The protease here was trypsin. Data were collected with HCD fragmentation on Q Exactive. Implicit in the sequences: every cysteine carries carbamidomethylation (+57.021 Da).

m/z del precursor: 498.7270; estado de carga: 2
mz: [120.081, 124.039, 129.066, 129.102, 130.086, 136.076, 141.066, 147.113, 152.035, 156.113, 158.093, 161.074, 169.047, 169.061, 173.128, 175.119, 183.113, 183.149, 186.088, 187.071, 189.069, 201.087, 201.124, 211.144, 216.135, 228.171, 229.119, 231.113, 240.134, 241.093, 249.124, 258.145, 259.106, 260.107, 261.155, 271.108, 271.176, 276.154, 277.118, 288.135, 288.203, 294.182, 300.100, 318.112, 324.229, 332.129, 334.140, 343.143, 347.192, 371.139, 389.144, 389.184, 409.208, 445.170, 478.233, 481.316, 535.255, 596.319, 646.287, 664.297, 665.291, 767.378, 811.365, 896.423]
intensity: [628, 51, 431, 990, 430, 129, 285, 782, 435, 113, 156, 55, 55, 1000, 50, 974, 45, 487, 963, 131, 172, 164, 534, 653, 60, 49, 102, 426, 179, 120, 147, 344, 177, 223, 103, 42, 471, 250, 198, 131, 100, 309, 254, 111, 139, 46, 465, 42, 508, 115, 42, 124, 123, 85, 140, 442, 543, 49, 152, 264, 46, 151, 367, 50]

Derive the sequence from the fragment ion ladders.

The precursor m/z of 498.7270 at charge 2+ translates to a neutral mass of 995.439 Da.

y series, C-terminal residue first, counted from water plus a proton (19.018):
y1 147.113: +128.095 = K
y2 276.154: +129.041 = E
y3 347.192: +71.038 = A
y4 478.233: +131.041 = M
y5 535.255: +57.022 = G
y6 664.297: +129.042 = E
y7 811.365: +147.068 = F
Gap between the last y ion and the whole peptide (MH+): 185.08 = tentatively A + N, or G + Q, order unknown

So far the sequence reads [gap 185.08]FEGMAEK, with masses in place of the unread parts.

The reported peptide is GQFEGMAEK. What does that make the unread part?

185.08: GQ, 185.080 by calculation
Its calculated mass is 995.438 Da, and the precursor gives 995.439.

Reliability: confident, 99%
Annotated peaks: 120.081 Imm-F, 129.102 y1-H2O, 130.086 y1-NH3, 147.113 y1, 158.093 a2, 169.061 b2-NH3, 186.088 b2, 258.145 y2-H2O, 260.107 int GMA, 276.154 y2, 300.100 int EGM-H2O, 318.112 int EGM, 332.129 int MAE, 334.140 int FEG, 347.192 y3, 445.170 b4-NH3, 478.233 y4, 535.255 y5, 646.287 y6-H2O, 664.297 y6, 811.365 y7